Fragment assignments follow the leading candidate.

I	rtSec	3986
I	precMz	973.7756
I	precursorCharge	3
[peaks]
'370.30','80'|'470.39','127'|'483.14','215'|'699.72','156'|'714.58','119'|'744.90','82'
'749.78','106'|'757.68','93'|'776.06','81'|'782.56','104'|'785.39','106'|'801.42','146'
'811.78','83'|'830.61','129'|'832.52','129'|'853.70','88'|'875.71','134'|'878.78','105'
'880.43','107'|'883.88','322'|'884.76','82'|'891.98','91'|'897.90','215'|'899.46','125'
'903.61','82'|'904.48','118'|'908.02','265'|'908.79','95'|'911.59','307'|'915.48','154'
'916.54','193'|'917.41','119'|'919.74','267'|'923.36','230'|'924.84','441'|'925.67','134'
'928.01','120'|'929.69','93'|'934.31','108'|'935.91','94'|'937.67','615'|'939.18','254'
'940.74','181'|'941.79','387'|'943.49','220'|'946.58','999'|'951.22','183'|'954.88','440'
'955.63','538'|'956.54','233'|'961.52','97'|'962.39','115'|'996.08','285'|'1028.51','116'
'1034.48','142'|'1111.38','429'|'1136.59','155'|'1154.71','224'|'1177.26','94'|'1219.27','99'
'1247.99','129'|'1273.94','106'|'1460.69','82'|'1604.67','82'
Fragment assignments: y14^2 at 776.06, y18^2 at 946.58, y19^2 +V at 996.08, y21^2 +TE at 1111.38, y22^2 +S at 1154.71, y23^2 +E at 1219.27, b3 +(pyro)-QEE at 370.30, b4 +L at 483.14, b9 at 1028.51, b15^2 at 749.78, y18-18^2 at 937.67
Potential peptides:
#1 (pyro)-QEELESTEVGVQGGAFEGTHM(ox)GPFVER 90%
Mods: cyclisation to pyroglutamate on the N-terminus and oxidation on M21
Molecular formula: C125H187N33O46S
Monoisotopic mass: 2918.3029 Da
Bond coverage: 8 of 26
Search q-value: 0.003
From protein: EH domain-containing protein 2 (EHD2, Q9NZN4)
Protein positions: 399-425
Organism: Homo sapiens
Precursor neutral mass: 2918.305 Da

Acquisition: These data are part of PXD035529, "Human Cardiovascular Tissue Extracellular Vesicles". Digestion protease: trypsin. Fragmentation: CID; instrument: Orbitrap Fusion Lumos. Fragment m/z values are accurate only to about 0.5.